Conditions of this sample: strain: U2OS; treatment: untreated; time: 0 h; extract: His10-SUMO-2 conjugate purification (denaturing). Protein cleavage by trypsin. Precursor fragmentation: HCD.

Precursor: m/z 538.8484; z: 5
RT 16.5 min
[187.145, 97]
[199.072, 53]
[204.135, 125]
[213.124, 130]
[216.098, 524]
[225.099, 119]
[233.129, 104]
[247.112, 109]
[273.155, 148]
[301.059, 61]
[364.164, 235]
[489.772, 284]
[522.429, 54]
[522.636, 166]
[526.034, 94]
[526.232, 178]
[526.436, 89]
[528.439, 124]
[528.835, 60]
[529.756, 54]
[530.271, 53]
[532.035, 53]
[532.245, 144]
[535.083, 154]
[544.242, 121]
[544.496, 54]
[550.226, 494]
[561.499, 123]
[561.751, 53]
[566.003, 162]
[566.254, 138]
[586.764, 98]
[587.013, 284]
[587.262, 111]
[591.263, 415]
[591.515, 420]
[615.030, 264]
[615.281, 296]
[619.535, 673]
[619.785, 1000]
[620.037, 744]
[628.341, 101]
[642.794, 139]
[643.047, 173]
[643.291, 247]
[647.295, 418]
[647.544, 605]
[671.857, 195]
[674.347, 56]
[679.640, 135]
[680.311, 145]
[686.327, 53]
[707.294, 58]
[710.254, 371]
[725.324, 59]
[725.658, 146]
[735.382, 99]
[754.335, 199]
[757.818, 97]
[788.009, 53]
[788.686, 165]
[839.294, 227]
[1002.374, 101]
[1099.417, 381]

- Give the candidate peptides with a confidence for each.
    SQLTSHQRTHTGEKPYEC[+57.0215]GEC[+57.0215]GK (99%)

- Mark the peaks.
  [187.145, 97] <none>
[199.072, 53] <b2-NH3>
[204.135, 125] <y2>
[213.124, 130] <none>
[216.098, 524] <b2>
[225.099, 119] <none>
[233.129, 104] <none>
[247.112, 109] <y4 2+>
[273.155, 148] <none>
[301.059, 61] <none>
[364.164, 235] <y3>
[489.772, 284] <none>
[522.429, 54] <none>
[522.636, 166] <none>
[526.034, 94] <none>
[526.232, 178] <none>
[526.436, 89] <none>
[528.439, 124] <none>
[528.835, 60] <none>
[529.756, 54] <none>
[530.271, 53] <none>
[532.035, 53] <none>
[532.245, 144] <none>
[535.083, 154] <none>
[544.242, 121] <none>
[544.496, 54] <none>
[550.226, 494] <y5>
[561.499, 123] <none>
[561.751, 53] <none>
[566.003, 162] <none>
[566.254, 138] <none>
[586.764, 98] <none>
[587.013, 284] <none>
[587.262, 111] <none>
[591.263, 415] <none>
[591.515, 420] <none>
[615.030, 264] <none>
[615.281, 296] <none>
[619.535, 673] <none>
[619.785, 1000] <none>
[620.037, 744] <none>
[628.341, 101] <none>
[642.794, 139] <none>
[643.047, 173] <none>
[643.291, 247] <none>
[647.295, 418] <none>
[647.544, 605] <none>
[671.857, 195] <none>
[674.347, 56] <none>
[679.640, 135] <y17 3+>
[680.311, 145] <none>
[686.327, 53] <none>
[707.294, 58] <y12 2+>
[710.254, 371] <y6>
[725.324, 59] <y18 3+>
[725.658, 146] <y18 3+ isotope>
[735.382, 99] <none>
[754.335, 199] <y19 3+>
[757.818, 97] <y13 2+>
[788.009, 53] <y20 3+>
[788.686, 165] <none>
[839.294, 227] <y7>
[1002.374, 101] <y8>
[1099.417, 381] <y9>

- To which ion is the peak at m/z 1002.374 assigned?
  The peak at m/z 1002.374 is the ion y8, which here means the last 8 residues (YECGECGK), charge 1+.

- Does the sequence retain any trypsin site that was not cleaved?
  1, namely after R8.

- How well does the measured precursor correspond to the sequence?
  That is an error of +3.1 ppm, since the calculated m/z is 538.8467.